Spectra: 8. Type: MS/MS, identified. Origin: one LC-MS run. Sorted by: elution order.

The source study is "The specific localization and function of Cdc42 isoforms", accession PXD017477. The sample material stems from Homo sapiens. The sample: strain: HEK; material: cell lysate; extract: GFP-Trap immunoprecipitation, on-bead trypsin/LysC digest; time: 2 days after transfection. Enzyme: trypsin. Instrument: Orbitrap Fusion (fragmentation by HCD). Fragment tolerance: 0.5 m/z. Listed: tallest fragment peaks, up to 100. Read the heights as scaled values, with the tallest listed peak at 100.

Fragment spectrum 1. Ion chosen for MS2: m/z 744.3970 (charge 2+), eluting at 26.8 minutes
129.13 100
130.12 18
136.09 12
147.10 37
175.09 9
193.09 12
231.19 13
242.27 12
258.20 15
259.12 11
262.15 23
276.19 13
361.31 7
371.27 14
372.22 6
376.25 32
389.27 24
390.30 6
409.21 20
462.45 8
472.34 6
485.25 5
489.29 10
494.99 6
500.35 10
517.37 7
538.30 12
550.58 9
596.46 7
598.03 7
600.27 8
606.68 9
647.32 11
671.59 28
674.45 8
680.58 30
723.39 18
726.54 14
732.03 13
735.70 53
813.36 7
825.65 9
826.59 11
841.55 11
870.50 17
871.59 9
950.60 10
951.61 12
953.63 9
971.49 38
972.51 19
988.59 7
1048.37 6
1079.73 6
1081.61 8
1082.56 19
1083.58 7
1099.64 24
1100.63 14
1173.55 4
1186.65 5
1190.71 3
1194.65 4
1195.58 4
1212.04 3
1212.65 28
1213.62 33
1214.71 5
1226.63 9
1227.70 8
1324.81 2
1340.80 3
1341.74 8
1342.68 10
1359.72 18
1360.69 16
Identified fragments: y1-H2O at 129.13, precursor-H2O 2+ at 735.70, y8 at 971.49, y1 at 147.10, y11 2+ at 680.58, b11 2+ or y11-H2O 2+ at 671.59, y10 at 1212.65, y9 at 1099.64, b3 at 389.27, y2 at 262.15, y3 at 409.21, y8 13C at 972.51, y9-NH3 at 1082.56, y11 at 1359.72, y6 at 723.39, y7 at 870.50, y11 13C at 1360.69, b2-H2O at 258.20, b3-H2O at 371.27, y9 13C at 1100.63, b2 at 276.19, y4 at 538.30, a4 at 489.29, b8 at 950.60, y11-NH3 at 1342.68, b4-NH3 at 500.35, y7 13C at 871.59, b10 at 1226.63, y9 2+ at 550.58, b11 at 1341.74, b10 13C at 1227.70, b5-H2O at 600.27, y9-H2O at 1081.61, a3 at 361.31, y9-NH3 13C at 1083.58, b4 at 517.37, y10-H2O 2+ at 598.03, b3 13C at 390.30, b9 at 1079.73, y10-H2O at 1194.65, b11-NH3 at 1324.81
Rank 1: KFIQTFGKEFDK
Conf.: near certain
Competing matches: none

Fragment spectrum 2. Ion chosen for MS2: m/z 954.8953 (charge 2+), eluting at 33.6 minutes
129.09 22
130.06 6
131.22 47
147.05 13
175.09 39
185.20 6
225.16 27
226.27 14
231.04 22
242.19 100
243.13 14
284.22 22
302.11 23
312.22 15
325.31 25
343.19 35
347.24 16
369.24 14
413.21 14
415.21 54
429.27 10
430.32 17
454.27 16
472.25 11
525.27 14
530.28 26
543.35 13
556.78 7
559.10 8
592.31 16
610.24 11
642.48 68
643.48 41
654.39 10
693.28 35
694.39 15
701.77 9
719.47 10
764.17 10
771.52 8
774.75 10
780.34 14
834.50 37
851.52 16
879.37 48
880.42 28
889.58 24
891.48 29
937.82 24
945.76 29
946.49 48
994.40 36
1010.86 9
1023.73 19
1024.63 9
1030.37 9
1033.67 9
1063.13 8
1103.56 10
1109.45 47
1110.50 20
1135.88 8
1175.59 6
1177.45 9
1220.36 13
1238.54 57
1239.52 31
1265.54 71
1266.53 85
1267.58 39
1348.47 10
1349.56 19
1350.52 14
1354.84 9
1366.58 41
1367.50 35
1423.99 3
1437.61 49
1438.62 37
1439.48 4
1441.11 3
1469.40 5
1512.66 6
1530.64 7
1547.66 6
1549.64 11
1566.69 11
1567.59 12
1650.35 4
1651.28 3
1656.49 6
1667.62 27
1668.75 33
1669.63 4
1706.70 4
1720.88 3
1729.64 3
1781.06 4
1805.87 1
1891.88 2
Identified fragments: b2 at 242.19, y9 at 1238.54, y3 at 415.21, y11 at 1437.61, y6 at 879.37, y8 at 1109.45, y10 at 1366.58, y1 at 175.09, y13 2+ at 834.50, y11 13C at 1438.62, y7 at 994.40, y10 13C at 1367.50, b3 at 343.19, y5 at 693.28, y13 13C at 1668.75, y9 13C at 1239.52, precursor-H2O 2+ at 945.76, y6 13C at 880.42, y13 at 1667.62, b2-NH3 at 225.16, y4 at 530.28, b3-H2O at 325.31, y8 13C at 1110.50, y10-NH3 at 1349.56, b4-H2O at 454.27, y5 13C at 694.39, y2 at 312.22, b5-H2O at 525.27, y10-NH3 13C at 1350.52, b5 at 543.35, y12 13C at 1567.59, y12 at 1566.69, b4 at 472.25, y12-NH3 at 1549.64, y11 2+ at 719.47, b6-NH3 at 654.39, y10-H2O at 1348.47, b9 at 1030.37, a14 at 1706.70
Rank 1: LQTEAQEDDWYDCHR
Conf.: very likely
Competing matches: none

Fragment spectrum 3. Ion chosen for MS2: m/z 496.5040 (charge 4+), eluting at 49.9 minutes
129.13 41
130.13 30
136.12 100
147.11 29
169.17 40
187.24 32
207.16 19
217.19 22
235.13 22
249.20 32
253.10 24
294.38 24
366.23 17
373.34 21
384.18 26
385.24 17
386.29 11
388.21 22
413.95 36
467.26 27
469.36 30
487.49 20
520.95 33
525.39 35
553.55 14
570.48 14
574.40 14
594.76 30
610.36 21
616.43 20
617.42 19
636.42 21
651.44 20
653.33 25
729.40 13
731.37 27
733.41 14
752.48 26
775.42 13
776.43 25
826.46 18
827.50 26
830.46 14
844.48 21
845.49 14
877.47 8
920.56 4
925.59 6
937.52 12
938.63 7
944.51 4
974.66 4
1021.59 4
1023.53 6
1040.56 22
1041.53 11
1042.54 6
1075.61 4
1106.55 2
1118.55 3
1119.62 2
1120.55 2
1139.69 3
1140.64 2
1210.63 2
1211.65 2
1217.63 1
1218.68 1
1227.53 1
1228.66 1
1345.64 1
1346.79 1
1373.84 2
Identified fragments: immonium Y at 136.12, y1-H2O at 129.13, y4 at 525.39, y9 2+ at 520.95, b4 2+ at 249.20, y8 2+ at 469.36, y1 at 147.11, y6 at 752.48, y5 at 653.33, y3 at 388.21, y9 at 1040.56, a2 at 217.19, y5-NH3 at 636.42, b5 at 610.36, b7 at 844.48, b11 2+ at 616.43, b7-H2O at 826.46, y10 2+ at 570.48, b7 13C at 845.49, y8 at 937.52, y9 13C at 1041.53, y8 13C at 938.63, y9-NH3 at 1023.53, b8-H2O at 925.59, y8-NH3 at 920.56, y10 at 1139.69, y10 13C at 1140.64, y11 at 1210.63
Rank 1: LMDHIYAVCGQVQHLQK
Conf.: very likely
Competing matches: none

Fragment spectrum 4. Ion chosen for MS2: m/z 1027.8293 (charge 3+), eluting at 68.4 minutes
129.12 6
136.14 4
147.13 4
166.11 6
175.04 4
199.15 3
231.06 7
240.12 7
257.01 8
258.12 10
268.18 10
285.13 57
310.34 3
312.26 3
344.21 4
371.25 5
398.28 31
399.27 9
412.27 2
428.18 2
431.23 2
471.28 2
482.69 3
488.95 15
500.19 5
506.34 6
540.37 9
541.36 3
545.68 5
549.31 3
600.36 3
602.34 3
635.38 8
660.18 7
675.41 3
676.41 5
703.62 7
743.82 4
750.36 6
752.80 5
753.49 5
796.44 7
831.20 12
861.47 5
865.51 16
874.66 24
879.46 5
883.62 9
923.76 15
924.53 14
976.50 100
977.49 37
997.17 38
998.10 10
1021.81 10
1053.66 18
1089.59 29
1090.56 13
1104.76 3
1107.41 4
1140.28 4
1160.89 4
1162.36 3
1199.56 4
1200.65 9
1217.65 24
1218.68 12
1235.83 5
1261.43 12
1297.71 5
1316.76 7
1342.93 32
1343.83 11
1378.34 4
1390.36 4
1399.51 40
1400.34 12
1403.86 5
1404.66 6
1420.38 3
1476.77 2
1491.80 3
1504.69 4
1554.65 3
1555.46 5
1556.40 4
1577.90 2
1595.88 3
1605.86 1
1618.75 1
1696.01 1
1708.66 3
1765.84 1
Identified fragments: y8 at 976.50, b2 at 285.13, y25 2+ at 1399.51, b18 2+ at 997.17, y8 13C at 977.49, y24 2+ at 1342.93, b3 at 398.28, y9 at 1089.59, y10 at 1217.65, b16-H2O 2+ at 874.66, b19 2+ at 1053.66, y8 2+ at 488.95, y9 13C at 1090.56, y23 2+ at 1261.43, y10 13C at 1218.68, b15-H2O 2+ at 831.20, b2-NH3 at 268.18, precursor-H2O 3+ at 1021.81, y10-NH3 at 1200.65, b16 2+ at 883.62, b3 13C at 399.27, y5 at 635.38, b14 2+ at 796.44, y11 at 1316.76, y4 at 506.34, y6 at 750.36, b13 2+ at 752.80, y12 at 1403.86, y7 at 879.46, y7-H2O at 861.47, b13 at 1504.69, y1 at 175.04, immonium Y at 136.14, y10-H2O at 1199.56, b5 at 675.41, y14 at 1577.90, b16 at 1765.84
Rank 1: FHIYNGTRPCESVSSSVQLPEDELFAR
Conf.: very likely
Competing matches: none

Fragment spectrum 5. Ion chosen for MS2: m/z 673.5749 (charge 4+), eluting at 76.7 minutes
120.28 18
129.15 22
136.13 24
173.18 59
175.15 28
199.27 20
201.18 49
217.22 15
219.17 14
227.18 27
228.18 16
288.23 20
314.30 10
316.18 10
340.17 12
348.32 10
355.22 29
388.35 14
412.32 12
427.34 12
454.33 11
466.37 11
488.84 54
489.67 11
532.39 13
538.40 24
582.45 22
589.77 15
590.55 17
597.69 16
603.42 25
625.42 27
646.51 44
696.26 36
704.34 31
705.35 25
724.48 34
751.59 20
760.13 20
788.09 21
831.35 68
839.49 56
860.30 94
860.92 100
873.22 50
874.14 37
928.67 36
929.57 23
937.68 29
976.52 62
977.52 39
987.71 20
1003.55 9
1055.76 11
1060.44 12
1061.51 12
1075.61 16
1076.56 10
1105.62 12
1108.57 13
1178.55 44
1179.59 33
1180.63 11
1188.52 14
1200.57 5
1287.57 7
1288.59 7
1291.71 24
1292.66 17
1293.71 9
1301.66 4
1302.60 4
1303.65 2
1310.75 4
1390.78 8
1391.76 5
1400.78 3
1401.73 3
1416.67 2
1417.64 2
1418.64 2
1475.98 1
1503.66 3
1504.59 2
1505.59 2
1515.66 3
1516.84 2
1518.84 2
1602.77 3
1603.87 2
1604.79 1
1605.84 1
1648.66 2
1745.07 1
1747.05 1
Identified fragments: y22 3+ at 860.30, y21 3+ at 831.35, y8 at 976.52, a2 at 173.18, y7 at 839.49, y8 2+ at 488.84, y15 2+ at 873.22, b2 at 201.18, y11 2+ at 646.51, y10 at 1178.55, y8 13C at 977.52, y12 2+ at 696.26, y16-H2O 2+ at 928.67, y6 at 724.48, y10 13C at 1179.59, y18 3+ at 704.34, y16 2+ at 937.68, y1 at 175.15, y5 at 625.42, y11 at 1291.71, y4 at 538.40, immonium Y at 136.13, y15 3+ or b5 at 582.45, y13 2+ at 760.13, immonium F at 120.28, y11 13C at 1292.66, y9 at 1075.61, y10 2+ at 589.77, y18 2+ at 1055.76, y9 13C at 1076.56, b3-H2O at 314.30, y12 at 1390.78, y12 13C at 1391.76, b11 13C at 1302.60, b11 at 1301.66, b12 13C at 1401.73, b12 at 1400.78, y13 at 1518.84
Rank 1: ISMFCHVEPEQVICVHDVSSIYR
Conf.: very likely
Competing matches: none

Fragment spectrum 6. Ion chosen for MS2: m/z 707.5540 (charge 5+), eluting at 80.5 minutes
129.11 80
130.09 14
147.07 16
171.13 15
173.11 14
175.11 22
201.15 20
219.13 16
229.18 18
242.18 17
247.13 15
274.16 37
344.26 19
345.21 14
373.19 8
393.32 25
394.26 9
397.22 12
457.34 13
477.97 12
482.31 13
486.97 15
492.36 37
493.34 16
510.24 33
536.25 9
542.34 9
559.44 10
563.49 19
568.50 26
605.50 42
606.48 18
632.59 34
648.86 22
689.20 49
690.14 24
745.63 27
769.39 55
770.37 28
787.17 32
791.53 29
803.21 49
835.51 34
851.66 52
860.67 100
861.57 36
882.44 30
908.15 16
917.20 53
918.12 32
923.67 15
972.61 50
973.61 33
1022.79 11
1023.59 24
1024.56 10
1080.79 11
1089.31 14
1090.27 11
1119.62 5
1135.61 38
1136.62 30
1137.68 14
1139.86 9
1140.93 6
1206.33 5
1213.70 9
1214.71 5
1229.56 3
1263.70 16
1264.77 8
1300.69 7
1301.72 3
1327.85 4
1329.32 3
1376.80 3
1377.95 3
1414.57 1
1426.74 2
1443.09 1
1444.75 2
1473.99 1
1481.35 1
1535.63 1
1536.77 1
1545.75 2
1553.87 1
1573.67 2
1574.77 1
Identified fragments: y14 2+ at 860.67, b8 at 769.39, y15 2+ at 917.20, b16 2+ at 851.66, y8 at 972.61, y11 2+ at 689.20, y13 2+ at 803.21, y5 at 605.50, y9 at 1135.61, b3 at 274.16, y4 at 492.36, y7 at 835.51, y10 2+ at 632.59, y8 13C at 973.61, b5 at 510.24, b15 2+ at 787.17, y9 13C at 1136.62, b9 at 882.44, b8 13C at 770.37, y12 2+ at 745.63, y9 2+ at 568.50, y3 at 393.32, b2 or y1 at 175.11, b11 2+ at 563.49, y2-NH3 at 229.18, y5 13C at 606.48, b17 2+ or y15-H2O 2+ at 908.15, a2 at 147.07, y10 at 1263.70, y4 13C at 493.34, y8 2+ at 486.97, y18 2+ at 1089.31, a5 at 482.31, y19 2+ at 1139.86, y3 13C at 394.26, y10 13C at 1264.77, b4 at 373.19, y11 13C at 1377.95, y11 at 1376.80, b14-H2O at 1426.74, b15 at 1573.67, b14 at 1444.75, b15 13C at 1574.77
Rank 1: ACVVHGSDLKDMTSEQLDDILKYHTEIVFAR
Conf.: very likely
Competing matches: none

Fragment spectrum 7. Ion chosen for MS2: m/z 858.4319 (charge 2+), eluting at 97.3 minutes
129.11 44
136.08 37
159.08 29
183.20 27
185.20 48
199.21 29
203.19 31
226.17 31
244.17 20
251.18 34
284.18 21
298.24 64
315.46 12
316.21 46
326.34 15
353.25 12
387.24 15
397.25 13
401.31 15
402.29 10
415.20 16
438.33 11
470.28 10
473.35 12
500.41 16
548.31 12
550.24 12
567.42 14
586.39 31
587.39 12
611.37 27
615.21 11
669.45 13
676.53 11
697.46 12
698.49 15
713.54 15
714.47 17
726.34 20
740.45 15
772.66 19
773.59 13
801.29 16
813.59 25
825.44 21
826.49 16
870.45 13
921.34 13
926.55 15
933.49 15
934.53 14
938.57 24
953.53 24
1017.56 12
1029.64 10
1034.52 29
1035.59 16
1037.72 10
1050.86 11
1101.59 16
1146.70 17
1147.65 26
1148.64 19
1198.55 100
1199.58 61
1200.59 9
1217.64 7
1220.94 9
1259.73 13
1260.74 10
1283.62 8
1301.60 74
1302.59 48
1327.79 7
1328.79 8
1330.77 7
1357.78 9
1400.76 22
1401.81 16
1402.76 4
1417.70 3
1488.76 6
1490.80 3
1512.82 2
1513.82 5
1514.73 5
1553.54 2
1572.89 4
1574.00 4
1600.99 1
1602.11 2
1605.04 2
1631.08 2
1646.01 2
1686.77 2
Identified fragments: y10 at 1198.55, y11 at 1301.60, b3-H2O at 298.24, y10 13C at 1199.58, y11 13C at 1302.59, b2-H2O at 185.20, b3 at 316.21, immonium Y at 136.08, b2 at 203.19, y5 at 611.37, y8 at 938.57, y12 at 1400.76, y7 at 825.44, y6 at 726.34, y9 at 1101.59, y12 13C at 1401.81, b4 at 415.20, a4 at 387.24, b4-H2O at 397.25, y11-H2O at 1283.62
Rank 1: TTLVCPYLVDTGMFR
Conf.: very likely
Competing matches: none

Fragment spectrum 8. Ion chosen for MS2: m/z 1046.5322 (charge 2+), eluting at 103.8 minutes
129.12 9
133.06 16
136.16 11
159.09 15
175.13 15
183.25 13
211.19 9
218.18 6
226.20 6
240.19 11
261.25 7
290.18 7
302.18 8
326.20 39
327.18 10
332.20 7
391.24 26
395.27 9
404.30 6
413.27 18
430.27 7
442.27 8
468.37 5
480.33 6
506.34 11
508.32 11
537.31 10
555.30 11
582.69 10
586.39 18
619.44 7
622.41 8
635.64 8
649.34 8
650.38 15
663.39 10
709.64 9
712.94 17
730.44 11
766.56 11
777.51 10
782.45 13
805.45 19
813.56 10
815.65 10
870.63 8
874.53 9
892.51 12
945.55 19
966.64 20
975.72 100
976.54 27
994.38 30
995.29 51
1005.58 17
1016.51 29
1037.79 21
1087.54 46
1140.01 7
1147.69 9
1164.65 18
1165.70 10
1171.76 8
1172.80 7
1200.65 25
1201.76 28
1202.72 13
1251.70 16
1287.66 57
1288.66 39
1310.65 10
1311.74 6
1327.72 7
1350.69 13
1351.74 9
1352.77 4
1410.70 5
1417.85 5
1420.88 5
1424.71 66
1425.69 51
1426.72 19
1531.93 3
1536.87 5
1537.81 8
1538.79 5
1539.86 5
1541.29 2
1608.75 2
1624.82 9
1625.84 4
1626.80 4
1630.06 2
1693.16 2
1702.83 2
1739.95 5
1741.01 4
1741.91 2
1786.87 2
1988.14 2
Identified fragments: y17 2+ at 975.72, y12 at 1424.71, y11 at 1287.66, y12 13C at 1425.69, y9 at 1087.54, y11 13C at 1288.66, y8 at 1016.51, y3 at 391.24, y10 at 1200.65, precursor-H2O 2+ at 1037.79, y17-H2O 2+ at 966.64, y7 at 945.55, b8 at 805.45, y12 2+ at 712.94, b10 at 1005.58, b7-H2O at 650.38, y1 at 175.13, y6 at 782.45, b9 at 892.51, b6 at 555.30, b3 at 240.19, immonium Y at 136.16, y4 at 506.34, a8 at 777.51, b13 at 1310.65, b6-H2O at 537.31, b12 at 1147.69, y14 at 1624.82, b9-H2O at 874.53, y15 2+ at 870.63, y13 at 1537.81, y5 at 619.44, b13 13C at 1311.74, b5 at 468.37, y13 13C at 1538.79, y15 at 1739.95, y14 13C at 1625.84, y15 13C at 1741.01, b17-H2O at 1786.87
Rank 1: AAPLDSIHSLAAYYIDCIR
Conf.: very likely
Competing matches: none